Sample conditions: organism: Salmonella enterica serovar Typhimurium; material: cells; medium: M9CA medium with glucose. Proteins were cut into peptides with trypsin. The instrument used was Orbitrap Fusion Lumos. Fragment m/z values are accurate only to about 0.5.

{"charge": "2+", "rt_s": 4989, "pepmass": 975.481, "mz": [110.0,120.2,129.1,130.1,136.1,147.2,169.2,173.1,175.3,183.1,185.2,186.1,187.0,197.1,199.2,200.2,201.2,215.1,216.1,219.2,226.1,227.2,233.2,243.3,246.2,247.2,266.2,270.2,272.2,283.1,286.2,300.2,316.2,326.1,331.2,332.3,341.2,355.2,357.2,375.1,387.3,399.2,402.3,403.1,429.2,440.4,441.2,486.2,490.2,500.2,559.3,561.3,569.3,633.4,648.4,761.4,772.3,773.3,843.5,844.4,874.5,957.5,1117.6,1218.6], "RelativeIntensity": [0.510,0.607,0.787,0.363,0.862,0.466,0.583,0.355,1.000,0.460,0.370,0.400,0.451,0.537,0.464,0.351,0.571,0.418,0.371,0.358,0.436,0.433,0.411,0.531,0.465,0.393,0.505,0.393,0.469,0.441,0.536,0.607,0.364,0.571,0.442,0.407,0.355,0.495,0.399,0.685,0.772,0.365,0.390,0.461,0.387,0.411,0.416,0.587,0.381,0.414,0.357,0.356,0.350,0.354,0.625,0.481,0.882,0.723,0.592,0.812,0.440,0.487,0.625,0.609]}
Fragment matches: {"y1": 175.3, "y2": 246.2, "b3": 272.2, "y3": 375.1, "b4": 387.3, "b5": 486.2, "y4": 490.2, "y10^2": 559.3, "y5": 561.3, "b6": 633.4, "y6": 648.4, "y7": 761.4, "y8": 874.5, "y10": 1117.6, "y11": 1218.6}
Candidate: TGLDVM(+15.99)VTNELLSADEAR (confidence 99%)
Mods: oxidation on M6 | Bonds covered: 14 of 17 | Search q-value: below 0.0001 | Neutral mass: 1948.947 Da | Order not fixed by the main ion series: T1-L3, N9-E10